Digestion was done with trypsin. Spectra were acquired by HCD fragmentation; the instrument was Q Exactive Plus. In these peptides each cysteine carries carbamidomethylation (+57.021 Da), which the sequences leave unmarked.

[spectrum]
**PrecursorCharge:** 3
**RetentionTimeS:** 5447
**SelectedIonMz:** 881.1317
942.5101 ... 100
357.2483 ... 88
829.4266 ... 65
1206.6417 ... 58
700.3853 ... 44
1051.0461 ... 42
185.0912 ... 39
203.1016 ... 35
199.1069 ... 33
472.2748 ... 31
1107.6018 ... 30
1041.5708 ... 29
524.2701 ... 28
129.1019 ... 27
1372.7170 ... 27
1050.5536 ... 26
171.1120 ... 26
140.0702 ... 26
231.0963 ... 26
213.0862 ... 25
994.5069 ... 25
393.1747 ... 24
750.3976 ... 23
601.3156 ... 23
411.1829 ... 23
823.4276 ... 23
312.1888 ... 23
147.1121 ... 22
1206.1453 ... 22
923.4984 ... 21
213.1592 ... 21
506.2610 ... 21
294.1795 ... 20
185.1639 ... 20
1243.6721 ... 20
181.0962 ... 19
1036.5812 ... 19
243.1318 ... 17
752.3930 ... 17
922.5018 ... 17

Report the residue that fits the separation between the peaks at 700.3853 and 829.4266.
The spacing of 129.0413 matches glutamate (E), whose residue mass is 129.0426.

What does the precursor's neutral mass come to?
With 1.00728 as the proton mass, (m/z − 1.00728) × 3 = 2640.373 Da.

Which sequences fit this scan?
1) ETPTLIEEEKVETTVLEVEDPLK (prob. 99%)

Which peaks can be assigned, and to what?
129.10 y_1-H2O, 147.11 y_1, 171.11 internal-TP-CO, 181.10 internal-TP-H2O, 185.16 internal-VL-CO, 199.11 internal-TP, 203.10 a_2, 213.09 b_2-H2O, 213.16 internal-VL, 231.10 b_2, 243.13 internal-IE, 294.18 internal-PTL-H2O, 312.19 internal-PTL, 357.25 y_3, 411.18 b_4-H2O, 472.27 y_4, 524.27 b_5-H2O, 601.32 y_5, 700.39 y_6, 829.43 y_7, 942.51 y_8, 1041.57 y_9, 1050.55 y_18++, 1051.05 y_18++ iso1, 1206.15 y_21++, 1206.64 y_21++ iso1, 1243.67 y_11, 1372.72 y_12

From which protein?
MBD domain-containing protein (AXG93_3102s1610, A0A176W8J5), residues 258 to 280.